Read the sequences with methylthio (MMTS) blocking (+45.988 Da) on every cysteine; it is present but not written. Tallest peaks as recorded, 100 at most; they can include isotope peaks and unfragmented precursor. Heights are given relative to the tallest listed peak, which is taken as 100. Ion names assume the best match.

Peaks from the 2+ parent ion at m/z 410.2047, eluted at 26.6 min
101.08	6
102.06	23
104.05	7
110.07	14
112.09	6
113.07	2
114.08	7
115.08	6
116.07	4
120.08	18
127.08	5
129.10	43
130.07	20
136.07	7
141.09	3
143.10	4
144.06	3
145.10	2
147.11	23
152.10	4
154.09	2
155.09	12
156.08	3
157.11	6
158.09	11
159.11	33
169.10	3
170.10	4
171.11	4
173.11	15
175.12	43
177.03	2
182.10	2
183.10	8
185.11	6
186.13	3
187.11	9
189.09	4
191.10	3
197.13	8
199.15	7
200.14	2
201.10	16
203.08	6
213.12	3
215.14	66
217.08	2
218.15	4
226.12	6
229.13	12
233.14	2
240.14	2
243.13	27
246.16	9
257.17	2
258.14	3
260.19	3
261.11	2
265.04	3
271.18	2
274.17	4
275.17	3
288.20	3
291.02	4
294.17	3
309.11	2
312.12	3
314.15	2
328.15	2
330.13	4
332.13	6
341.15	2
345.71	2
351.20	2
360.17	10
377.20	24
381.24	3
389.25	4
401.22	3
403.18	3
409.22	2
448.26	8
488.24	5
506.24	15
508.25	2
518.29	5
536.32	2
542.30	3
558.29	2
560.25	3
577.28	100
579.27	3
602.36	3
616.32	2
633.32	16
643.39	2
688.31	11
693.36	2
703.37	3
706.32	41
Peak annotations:
mz,ion
175.12,y1
377.20,y3
506.24,y4
577.28,y5
706.32,y6
243.13,b2
158.09,y1-NH3
229.13,y2-NH3
360.17,y3-NH3
560.25,y5-NH3
688.31,y6-H2O
215.14,a2
330.13,EAE internal
332.13,AEM internal
104.05,immonium M
Best candidate: LEAEMAR
Confidence in the match: 50%
Other possibilities: IEAEMAR (50%)
I/L variants: identical fragment masses.
Measured neutral mass: 818.395 Da

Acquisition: The specimen is from Solanum tuberosum. The study compares tuber proteomes of potato cultivars and diploid Solanum hybrid clones that are highly resistant or susceptible to the soft-rot bacterium Dickeya solani. Tubers were wounded and inoculated with bacteria, mock-inoculated with water, or left intact, and sampled 8 hours later for label-free proteomics. Lyophilized tuber tissue solubilized in ammonium bicarbonate/SDS, acetone precipitated, Lys-C and trypsin digested; nanoACQUITY BEH C18 nano-LC (5-35% acetonitrile, 180 min) coupled to Q Exactive, data-dependent MS/MS. The sample: material: tuber tissue. Enzymatic digestion was performed using trypsin. Source instrument: Q Exactive.